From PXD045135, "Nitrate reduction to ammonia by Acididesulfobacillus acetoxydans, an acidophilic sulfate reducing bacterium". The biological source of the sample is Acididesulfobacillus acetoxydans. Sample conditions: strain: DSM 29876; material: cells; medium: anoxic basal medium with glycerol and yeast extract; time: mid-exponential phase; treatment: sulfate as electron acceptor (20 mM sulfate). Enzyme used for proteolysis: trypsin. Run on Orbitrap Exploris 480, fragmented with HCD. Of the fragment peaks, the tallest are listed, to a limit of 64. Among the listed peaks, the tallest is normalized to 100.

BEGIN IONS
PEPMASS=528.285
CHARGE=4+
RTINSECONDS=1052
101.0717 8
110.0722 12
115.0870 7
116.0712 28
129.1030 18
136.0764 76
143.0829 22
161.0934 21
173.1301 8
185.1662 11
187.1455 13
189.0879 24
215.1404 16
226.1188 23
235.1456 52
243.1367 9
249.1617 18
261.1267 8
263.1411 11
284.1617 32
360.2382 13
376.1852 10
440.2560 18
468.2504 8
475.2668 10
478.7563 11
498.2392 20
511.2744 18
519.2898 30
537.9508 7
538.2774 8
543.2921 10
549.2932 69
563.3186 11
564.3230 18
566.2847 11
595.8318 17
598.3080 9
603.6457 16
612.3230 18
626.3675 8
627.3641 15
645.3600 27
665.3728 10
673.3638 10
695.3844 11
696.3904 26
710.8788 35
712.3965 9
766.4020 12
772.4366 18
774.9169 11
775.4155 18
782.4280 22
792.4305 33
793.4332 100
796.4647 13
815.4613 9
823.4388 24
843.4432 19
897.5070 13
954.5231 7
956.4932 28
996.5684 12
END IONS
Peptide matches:
1) STIYPQMVGHTIAVHDGRK	fairly confident, 90%
Molecular formula: C92H148N28O27S
Backbone bonds with an ion: 12 of 18
Protein: Small ribosomal subunit protein uS19 (rpsS, A0A8S0Y1Z7)
Protein positions: 38-56
Precursor neutral mass: 2109.111 Da
Interpreted peaks: [(101.0717, "imm. Q"), (110.0722, "imm. H"), (129.1030, "y1-H2O+"), (136.0764, "imm. Y"), (161.0934, "a2+"), (189.0879, "b2+"), (284.1617, "b3-H2O+"), (360.2382, "y3+"), (475.2668, "y4+"), (549.2932, "y15+++"), (595.8318, "y11++"), (603.6457, "y16+++"), (612.3230, "y5+"), (645.3600, "y12++"), (710.8788, "y13++"), (766.4020, "y14-NH3++"), (774.9169, "y14++"), (775.4155, "y14++ isotope"), (782.4280, "y7+"), (823.4388, "y15++"), (996.5684, "y9+")]